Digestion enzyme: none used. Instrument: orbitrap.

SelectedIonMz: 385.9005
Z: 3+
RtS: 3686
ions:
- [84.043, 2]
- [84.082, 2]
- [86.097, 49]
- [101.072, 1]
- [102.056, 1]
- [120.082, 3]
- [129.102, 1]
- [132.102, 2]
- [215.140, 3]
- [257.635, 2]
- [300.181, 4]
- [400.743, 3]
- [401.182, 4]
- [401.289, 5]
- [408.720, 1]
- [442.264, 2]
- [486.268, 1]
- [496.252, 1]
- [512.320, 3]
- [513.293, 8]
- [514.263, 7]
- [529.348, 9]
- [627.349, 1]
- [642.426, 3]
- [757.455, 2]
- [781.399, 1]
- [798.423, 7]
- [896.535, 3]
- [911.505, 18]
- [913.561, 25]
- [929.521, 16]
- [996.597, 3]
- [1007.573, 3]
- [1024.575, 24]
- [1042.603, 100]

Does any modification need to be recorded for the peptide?
No modification to report.

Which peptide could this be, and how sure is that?
#1 LERDLQRLI	0.99

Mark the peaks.
84.04: imm E-H2O
86.10: imm L/I
101.07: imm Q
102.06: imm E
132.10: y1
215.14: a2
257.64: b4 2+
401.18: internal ERD
401.29: y3
486.27: a4
496.25: b4-H2O
512.32: y4-NH3
513.29: y8-NH3 2+
514.26: b4
529.35: y4
627.35: b5
642.43: y5
757.46: y6
896.54: y7-NH3
911.51: b7
913.56: y7
1007.57: b8-NH3
1042.60: y8

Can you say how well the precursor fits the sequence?
Against the calculated m/z of 385.8997, the error is +2.2 ppm.